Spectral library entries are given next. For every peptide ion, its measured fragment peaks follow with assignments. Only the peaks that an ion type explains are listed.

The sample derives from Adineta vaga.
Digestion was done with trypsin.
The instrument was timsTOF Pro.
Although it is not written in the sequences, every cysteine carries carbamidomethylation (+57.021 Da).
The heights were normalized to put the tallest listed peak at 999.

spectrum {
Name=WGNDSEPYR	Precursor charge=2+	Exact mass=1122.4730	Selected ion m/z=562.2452
(321.155 58) y2-NH3+
(418.209 190) y3-NH3+
(435.236 786) y3+
(456.155 106) b4-NH3+
(543.181 68) b5-NH3+
(553.731 117) precursor-NH3++
(564.275 215) y4+
(633.299 32) y5-H2O+
(651.311 554) y5+
(672.223 49) b6-NH3+
(689.260 46) b6+
(748.329 75) y6-H2O+
(766.337 274) y6+
(862.373 36) y7-H2O+
(863.354 60) y7-NH3+
(880.380 342) y7+
(919.387 53) y8-H2O+
(920.377 143) y8-NH3+
(937.401 999) y8+
}
How sure: 0.99

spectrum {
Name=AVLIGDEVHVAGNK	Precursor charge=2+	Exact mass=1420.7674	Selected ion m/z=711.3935
(284.196 151) b3+
(397.288 97) b4+
(454.311 85) b5+
(513.262 291) y10++
(569.801 239) y11++
(625.337 78) y6+
(626.340 185) y12++
(626.838 193) y12++ isotope
(627.343 225) y12++ 2nd isotope
(853.450 81) y8+
(1025.500 999) y10+
(1033.561 99) b10+
(1138.592 121) y11+
}
How sure: 0.99

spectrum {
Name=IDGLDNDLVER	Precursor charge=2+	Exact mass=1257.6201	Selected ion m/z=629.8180
(229.119 98) b2+
(286.140 150) b3+
(401.170 84) int(DGLD)
(403.229 180) y3+
(478.742 90) y8-NH3++
(514.251 111) b5+
(516.316 235) y4+
(573.278 103) y10++
(620.815 81) precursor-H2O++
(745.383 380) y6+
(843.390 80) y7-NH3+
(860.412 999) y7+
(973.493 196) y8+
(1030.519 760) y9+
(1145.547 635) y10+
}
How sure: 0.99

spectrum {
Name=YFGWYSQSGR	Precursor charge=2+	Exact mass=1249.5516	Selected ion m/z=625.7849
(244.106 58) int(GW)
(283.144 240) a2+
(311.141 94) b2+
(368.161 136) b3+
(391.177 40) int(FGW)
(433.693 45) y7-NH3++
(447.233 63) y4+
(526.245 126) a4+
(534.264 331) y5+
(544.249 27) y9++
(554.240 79) b4+
(697.326 830) y6+
(866.387 34) y7-NH3+
(883.403 224) y7+
(923.408 52) y8-NH3+
(940.427 999) y8+
(1087.492 86) y9+
}
How sure: 0.99

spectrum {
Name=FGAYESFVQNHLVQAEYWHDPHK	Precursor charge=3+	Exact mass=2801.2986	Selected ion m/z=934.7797
(381.226 999) y3+
(411.204 443) a4+
(439.202 267) b4+
(496.255 286) y4+
(556.253 143) y8++
(568.242 641) b5+
(633.311 371) y5+
(637.265 248) b6-H2O+
(705.342 132) y11++
(802.342 234) b7+
(887.428 193) y14++
(901.412 205) b8+
(928.770 292) precursor-H2O+++
(929.110 667) precursor-NH3+++
(982.449 191) y7+
(1000.997 340) y16++
(1074.528 307) y17++
(1075.023 447) y17++ isotope
(1118.043 956) y18++
(1173.548 228) y19-H2O++
(1182.561 902) y19++
(1211.552 377) b20++
(1255.581 155) y20-NH3++
(1264.092 218) y20++
(1264.600 491) y20++ isotope
}
How sure: 0.99